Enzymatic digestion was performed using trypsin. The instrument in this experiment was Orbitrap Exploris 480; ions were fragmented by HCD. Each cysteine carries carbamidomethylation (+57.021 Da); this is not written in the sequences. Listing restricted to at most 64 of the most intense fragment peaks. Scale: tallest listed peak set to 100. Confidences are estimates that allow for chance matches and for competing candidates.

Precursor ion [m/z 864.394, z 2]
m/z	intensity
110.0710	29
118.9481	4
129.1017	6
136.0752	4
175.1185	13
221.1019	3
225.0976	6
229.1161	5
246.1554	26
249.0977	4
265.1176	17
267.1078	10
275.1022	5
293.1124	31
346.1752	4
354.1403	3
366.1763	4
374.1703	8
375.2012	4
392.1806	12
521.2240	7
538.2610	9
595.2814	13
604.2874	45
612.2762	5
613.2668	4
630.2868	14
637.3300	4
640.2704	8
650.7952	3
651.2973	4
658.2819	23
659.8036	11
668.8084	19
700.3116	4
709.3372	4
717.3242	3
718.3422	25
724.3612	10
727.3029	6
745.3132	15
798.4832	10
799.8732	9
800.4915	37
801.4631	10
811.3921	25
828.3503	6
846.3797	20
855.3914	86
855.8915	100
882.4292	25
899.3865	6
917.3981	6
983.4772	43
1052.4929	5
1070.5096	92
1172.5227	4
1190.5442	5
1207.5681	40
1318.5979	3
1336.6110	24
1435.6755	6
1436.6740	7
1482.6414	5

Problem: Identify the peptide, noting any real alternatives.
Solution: EYVEHSTASSVYEAR [very high, 99%]

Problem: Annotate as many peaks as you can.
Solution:
855.8915,precursor-H2O++ isotope
1070.5096,y10+
855.3914,precursor-H2O++
604.2874,y11++
983.4772,y9+
1207.5681,y11+
293.1124,b2+
110.0710,Imm-H
246.1554,y2+
811.3921,y7+
718.3422,y13++
882.4292,y8+
1336.6110,y12+
658.2819,b5+
668.8084,y12++
265.1176,a2+
745.3132,b6+
630.2868,a5+
595.2814,y11-H2O++
175.1185,y1+
392.1806,b3+
659.8036,y12-H2O++
267.1078,internal EH
724.3612,y6+
538.2610,y4+
799.8732,y14++
374.1703,b3-H2O+
640.2704,b5-H2O+
1436.6740,y13+ isotope
521.2240,b4+
917.3981,b8+
899.3865,b8-H2O+
828.3503,b7-H2O+
1435.6755,y13+
225.0976,internal HS
727.3029,b6-H2O+
275.1022,b2-H2O+
1052.4929,y10-H2O+
1482.6414,b13+
229.1161,internal VE
637.3300,y5+
375.2012,y3+
136.0752,Imm-Y
709.3372,y13-H2O++
1172.5227,b11-H2O+
249.0977,internal EH-H2O
366.1763,internal VEH
1318.5979,y12-H2O+
354.1403,internal EHS

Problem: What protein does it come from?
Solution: Carboxynorspermidine/carboxyspermidine decarboxylase (BT_0674, Q8A9Z1, Bacteroides thetaiotaomicron), residues 55 to 69; number of other genes with the same peptide: 1.

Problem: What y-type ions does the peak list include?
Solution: y1, y2, y3, y4, y5, y6, y7, y8, y9, y10, y11, y12, y13 and y14.

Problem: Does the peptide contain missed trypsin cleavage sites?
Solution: Missed cleavages: none.